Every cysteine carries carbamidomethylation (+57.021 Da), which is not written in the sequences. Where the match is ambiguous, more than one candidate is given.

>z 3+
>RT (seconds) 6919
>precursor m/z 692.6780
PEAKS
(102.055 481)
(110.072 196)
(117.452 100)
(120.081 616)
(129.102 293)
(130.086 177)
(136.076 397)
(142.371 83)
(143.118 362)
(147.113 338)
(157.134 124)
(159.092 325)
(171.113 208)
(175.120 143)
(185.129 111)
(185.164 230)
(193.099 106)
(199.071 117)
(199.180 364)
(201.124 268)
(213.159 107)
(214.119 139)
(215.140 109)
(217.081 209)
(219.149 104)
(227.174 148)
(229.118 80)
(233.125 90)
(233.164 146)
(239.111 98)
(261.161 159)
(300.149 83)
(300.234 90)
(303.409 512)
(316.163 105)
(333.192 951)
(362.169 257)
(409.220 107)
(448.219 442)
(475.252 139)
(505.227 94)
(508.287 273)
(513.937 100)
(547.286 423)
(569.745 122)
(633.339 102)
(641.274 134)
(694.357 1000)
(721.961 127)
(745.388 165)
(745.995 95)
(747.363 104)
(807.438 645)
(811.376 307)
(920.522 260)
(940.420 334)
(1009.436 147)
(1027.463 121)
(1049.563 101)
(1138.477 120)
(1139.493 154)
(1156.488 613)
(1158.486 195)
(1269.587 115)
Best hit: AVTHVGMDESEIIFVDWK (confidence 0.99)
Mods: none; Theoretical neutral mass: 2075.0034 Da; Error: +4.2 ppm; Explained intensity: 73%; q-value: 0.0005; Observed mass: 2075.012 Da
Peak assignments:
| m/z | ion |
|---|---|
| 147.113 | y1 |
| 333.192 | y2 |
| 448.219 | y3 |
| 547.286 | y4 |
| 694.357 | y5 |
| 807.438 | y6 |
| 920.522 | y7 |
| 1049.563 | y8 |
| 171.113 | b2 |
| 409.220 | b4 |
| 508.287 | b5 |
| 811.376 | b8 |
| 940.420 | b9 |
| 1156.488 | b11 |
| 1269.587 | b12 |
| 129.102 | y1-H2O |
| 130.086 | y1-NH3 |
| 316.163 | y2-NH3 |
| 1009.436 | b10-H2O |
| 505.227 | b10-H2O 2+ |
| 1138.477 | b11-H2O |
| 569.745 | b11-H2O 2+ |
| 143.118 | a2 |
| 199.071 | internal ES-H2O |
| 199.180 | internal II-CO |
| 201.124 | internal VT |
| 217.081 | internal ES |
| 227.174 | internal II |
| 233.164 | internal IF-CO |
| 261.161 | internal IF |
| 362.169 | internal FVD |
| 475.252 | internal IFVD |
| 102.055 | immonium E |
| 110.072 | immonium H |
| 120.081 | immonium F |
| 159.092 | immonium W |

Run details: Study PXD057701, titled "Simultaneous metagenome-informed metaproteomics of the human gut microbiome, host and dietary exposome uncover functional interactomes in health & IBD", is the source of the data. The study covers Homo sapiens and Mus musculus. Digested with trypsin. Fragmentation: HCD.